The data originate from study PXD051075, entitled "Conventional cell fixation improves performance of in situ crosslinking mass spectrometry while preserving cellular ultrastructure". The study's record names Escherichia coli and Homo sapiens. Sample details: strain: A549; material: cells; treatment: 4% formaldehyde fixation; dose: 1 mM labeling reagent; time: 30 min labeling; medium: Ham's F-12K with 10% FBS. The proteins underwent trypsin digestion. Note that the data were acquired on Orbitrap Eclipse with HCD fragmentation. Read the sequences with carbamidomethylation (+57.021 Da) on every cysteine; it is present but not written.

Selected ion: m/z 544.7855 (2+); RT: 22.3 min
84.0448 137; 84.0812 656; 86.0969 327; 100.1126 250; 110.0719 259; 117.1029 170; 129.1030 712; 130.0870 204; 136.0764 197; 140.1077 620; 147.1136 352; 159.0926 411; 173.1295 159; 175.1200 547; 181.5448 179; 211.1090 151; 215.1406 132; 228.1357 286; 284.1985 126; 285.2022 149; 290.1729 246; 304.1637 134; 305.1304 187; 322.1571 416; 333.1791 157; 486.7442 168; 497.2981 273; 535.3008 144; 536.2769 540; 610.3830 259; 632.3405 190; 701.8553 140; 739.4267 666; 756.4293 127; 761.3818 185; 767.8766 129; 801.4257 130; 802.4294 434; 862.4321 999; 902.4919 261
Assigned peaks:
| m/z | ion |
|---|---|
| 175.12 | y(1) |
| 497.30 | y(4) |
| 610.38 | y(5) |
| 739.43 | y(6) |
| 902.49 | y(7) |
| 322.16 | a(2) |
| 536.28 | precursor-NH3(2+) |
| 84.04 | imm. E-H2O |
| 84.08 | imm. K-NH3 |
| 86.10 | imm. L/I |
| 110.07 | imm. H |
| 136.08 | imm. Y |
| 159.09 | imm. W |
Rank 1: WYELGHKR (near certain, 99%)
Mods: none
Formula: C51H73N15O12
Calculated monoisotopic mass: 1087.5563 Da
Precursor mass error: +0.1 ppm
Matched intensity: 42%
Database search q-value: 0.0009
Source protein: Aspartyl/asparaginyl beta-hydroxylase (ASPH, Q12797)
Location: 546-553
Species: Homo sapiens
Residues whose order the peaks leave open: G5-K7